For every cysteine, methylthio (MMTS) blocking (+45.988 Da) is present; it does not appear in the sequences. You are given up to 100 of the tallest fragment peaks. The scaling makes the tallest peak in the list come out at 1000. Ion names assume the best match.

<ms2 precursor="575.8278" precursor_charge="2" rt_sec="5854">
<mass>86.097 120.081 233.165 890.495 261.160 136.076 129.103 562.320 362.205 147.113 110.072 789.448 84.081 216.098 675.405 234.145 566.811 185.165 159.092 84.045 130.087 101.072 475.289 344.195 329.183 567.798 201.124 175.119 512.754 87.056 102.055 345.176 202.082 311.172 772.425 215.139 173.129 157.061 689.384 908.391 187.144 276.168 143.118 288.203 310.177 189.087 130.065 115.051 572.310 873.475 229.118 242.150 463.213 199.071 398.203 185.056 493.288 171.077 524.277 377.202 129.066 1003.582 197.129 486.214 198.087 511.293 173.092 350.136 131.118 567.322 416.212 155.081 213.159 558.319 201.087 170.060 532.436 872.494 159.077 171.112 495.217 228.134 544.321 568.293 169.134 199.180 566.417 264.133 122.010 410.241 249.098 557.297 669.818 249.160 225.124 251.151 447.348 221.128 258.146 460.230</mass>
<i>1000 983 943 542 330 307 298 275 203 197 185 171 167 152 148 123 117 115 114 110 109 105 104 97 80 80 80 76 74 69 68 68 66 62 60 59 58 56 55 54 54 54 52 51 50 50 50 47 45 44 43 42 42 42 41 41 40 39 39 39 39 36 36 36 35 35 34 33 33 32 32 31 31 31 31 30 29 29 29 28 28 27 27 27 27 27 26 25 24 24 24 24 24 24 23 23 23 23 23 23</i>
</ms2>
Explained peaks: y1 at 147.113; y2 at 234.145; y4 at 475.289; y5 at 562.320; y6 at 675.405; y8 at 890.495; y9 at 1003.582; b2 at 261.160; b3 at 362.205; b7 at 789.448; y1-18 at 129.103; y1-17 at 130.087; y3-17 at 345.176; y8-17 at 873.475; y9-18(2+) at 493.288; b3-18 at 344.195; b5-17 at 572.310; b7-17 at 772.425; a2 at 233.165; internal-LS-28 at 173.129; internal-LT-28 at 187.144; internal-LT-18 at 197.129; internal-TN-18 at 198.087; internal-LS at 201.124; internal-LT at 215.139; internal-TN at 216.098; internal-NL at 228.134; internal-IQ at 242.150; internal-LTN-18 at 311.172; internal-LTN at 329.183; internal-TNLS at 416.212; imm. Q-17 at 84.045; imm. K-17 at 84.081; imm. L/I at 86.097; imm. N at 87.056; imm. Q at 101.072; imm. F at 120.081
Proposed peptide: FLTNLSIQSK [99%]
Mods: none
Chemical formula: C52H87N13O16
Calculated mass: 1149.6394 Da
Bonds covered: 9 of 9
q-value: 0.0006
Protein match: PHD finger protein 3 (PHF3, Q92576)
Protein positions: 1572-1581
Species: Homo sapiens
Residues the ladder does not order: none

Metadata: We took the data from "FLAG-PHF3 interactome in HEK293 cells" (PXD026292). Species of origin: Homo sapiens. Conditions of this sample: strain: HEK293T; material: cells (anti-FLAG immunoprecipitate); time: 48 h after transfection. The proteins had been digested by trypsin. Instrument used: Q Exactive. Fragmentation used: HCD.